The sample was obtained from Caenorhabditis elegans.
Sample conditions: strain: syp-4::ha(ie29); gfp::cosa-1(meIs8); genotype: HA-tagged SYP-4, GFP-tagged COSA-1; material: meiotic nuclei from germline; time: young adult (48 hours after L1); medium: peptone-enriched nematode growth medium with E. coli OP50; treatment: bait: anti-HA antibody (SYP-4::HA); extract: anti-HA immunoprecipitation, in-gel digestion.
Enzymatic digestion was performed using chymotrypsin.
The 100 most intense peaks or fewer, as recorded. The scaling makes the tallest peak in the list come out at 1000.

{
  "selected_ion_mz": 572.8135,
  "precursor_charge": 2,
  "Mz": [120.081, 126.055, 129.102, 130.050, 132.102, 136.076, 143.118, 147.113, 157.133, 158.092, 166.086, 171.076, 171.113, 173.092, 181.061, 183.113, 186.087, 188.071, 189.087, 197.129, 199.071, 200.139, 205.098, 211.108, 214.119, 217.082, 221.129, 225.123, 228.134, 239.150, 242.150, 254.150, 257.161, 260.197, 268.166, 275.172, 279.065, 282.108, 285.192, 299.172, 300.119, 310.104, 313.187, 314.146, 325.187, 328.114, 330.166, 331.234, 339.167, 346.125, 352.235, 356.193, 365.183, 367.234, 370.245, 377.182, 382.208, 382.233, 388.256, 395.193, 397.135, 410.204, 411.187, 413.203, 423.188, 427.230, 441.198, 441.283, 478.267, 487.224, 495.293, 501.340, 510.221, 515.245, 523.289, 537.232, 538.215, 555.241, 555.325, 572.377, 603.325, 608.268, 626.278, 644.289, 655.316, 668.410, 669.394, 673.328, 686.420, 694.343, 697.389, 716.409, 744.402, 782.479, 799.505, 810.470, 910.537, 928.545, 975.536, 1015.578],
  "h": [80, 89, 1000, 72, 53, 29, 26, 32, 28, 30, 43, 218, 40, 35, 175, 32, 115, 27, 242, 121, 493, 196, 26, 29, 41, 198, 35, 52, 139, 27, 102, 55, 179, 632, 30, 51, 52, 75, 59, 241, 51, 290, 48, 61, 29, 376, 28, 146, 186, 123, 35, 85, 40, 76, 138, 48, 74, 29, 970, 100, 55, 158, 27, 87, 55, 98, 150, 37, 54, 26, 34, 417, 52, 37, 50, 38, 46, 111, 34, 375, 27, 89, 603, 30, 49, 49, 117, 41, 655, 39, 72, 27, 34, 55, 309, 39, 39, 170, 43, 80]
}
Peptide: ESELNAIGAKL
Reliability: firm
Other contenders: none
Formula: C49H85N13O18; Precursor mass error: -1.0 ppm; Matched intensity: 58%; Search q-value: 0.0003; From protein: Cytochrome b-c1 complex subunit 1, mitochondrial (ucr-1, P98080); Protein positions: 100-110; Organism: Caenorhabditis elegans; Neutral mass: 1143.612 Da; Order taken from the database: N5-A6
Peak assignments: 132.102 y1, 143.118 internal IG-CO, 158.092 internal NA-CO, 171.113 internal IG, 186.087 internal NA, 189.087 a2, 199.071 b2-H2O, 200.139 internal AK, 217.082 b2, 228.134 internal LN, 242.150 internal AIG, 257.161 internal GAK, 260.197 y2, 299.172 internal LNA, 313.187 internal AIGA, 328.114 b3-H2O, 330.166 internal SEL, 331.234 y3, 346.125 b3, 356.193 internal NAIG, 370.245 y4-H2O, 388.256 y4, 441.198 b4-H2O, 501.340 y5, 555.241 b5-H2O, 626.278 b6-H2O, 644.289 b6, 669.394 y7-NH3, 686.420 y7, 782.479 y8-NH3, 799.505 y8, 910.537 y9-H2O, 928.545 y9, 1015.578 y10